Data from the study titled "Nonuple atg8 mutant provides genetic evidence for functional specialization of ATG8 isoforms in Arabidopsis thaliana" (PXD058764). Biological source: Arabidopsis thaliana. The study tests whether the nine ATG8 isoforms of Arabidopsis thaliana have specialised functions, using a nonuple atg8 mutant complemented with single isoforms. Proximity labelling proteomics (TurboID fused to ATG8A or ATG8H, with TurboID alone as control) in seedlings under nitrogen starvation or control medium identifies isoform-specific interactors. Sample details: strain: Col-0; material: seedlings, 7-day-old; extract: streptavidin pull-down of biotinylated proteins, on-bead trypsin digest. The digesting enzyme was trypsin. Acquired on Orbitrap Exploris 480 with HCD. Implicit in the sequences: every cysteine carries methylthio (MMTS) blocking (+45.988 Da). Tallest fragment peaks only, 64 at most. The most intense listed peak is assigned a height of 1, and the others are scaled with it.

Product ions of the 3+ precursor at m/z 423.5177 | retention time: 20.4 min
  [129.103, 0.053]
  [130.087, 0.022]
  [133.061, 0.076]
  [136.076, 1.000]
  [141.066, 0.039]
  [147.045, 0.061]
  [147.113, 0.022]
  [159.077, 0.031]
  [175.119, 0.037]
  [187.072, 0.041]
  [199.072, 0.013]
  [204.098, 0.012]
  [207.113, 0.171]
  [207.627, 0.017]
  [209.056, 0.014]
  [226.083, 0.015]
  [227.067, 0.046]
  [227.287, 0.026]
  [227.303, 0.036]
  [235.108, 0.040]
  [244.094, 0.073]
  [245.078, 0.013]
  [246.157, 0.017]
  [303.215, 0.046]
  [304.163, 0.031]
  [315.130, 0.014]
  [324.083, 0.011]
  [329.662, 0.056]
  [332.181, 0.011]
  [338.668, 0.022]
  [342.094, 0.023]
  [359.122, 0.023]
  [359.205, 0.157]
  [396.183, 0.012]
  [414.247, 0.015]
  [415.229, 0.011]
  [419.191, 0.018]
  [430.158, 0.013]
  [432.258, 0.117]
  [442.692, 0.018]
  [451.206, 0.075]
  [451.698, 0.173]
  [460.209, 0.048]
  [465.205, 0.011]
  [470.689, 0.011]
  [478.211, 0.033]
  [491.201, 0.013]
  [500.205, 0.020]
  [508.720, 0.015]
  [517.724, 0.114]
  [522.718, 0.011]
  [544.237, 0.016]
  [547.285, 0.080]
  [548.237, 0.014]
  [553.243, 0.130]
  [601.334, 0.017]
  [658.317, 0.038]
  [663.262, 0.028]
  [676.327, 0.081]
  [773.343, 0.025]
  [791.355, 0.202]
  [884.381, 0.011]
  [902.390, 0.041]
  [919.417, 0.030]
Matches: {"YADQDEDERK": 0.99}
Modified residues: none; Molecular formula: C51H77N15O23; Cleavages seen: 9 of 9; Neutral mass: 1267.531 Da; Stretches of unproven order: none
Identified fragments:
imm(Y) 136.076
y6+ 791.355
y7-NH3++ 451.698
a2+ 207.113
y9++ 553.243
y3+ 432.258
y8++ 517.724
y5+ 676.327
y4+ 547.285
y7-H2O++ 451.206
int. DQ 244.094
y5-H2O++ 329.662
y1-H2O+ 129.103
y7++ 460.209
y2+ 303.215
int. DE-H2O 227.067
y7-NH3+ 902.390
int. AD 187.072
b2+ 235.108
y5-H2O+ 658.317
int. AD-CO 159.077
y7+ 919.417
y6-H2O+ 773.343
int. DQD 359.122
y1+ 147.113
y5++ 338.668
y1-NH3+ 130.087
y3-H2O++ 207.627
y9-H2O++ 544.237
y8-H2O++ 508.720
y3-H2O+ 414.247
int. ADQ 315.130
int. DE 245.078
int. ADQD 430.158
y6++ 396.183
y3-NH3+ 415.229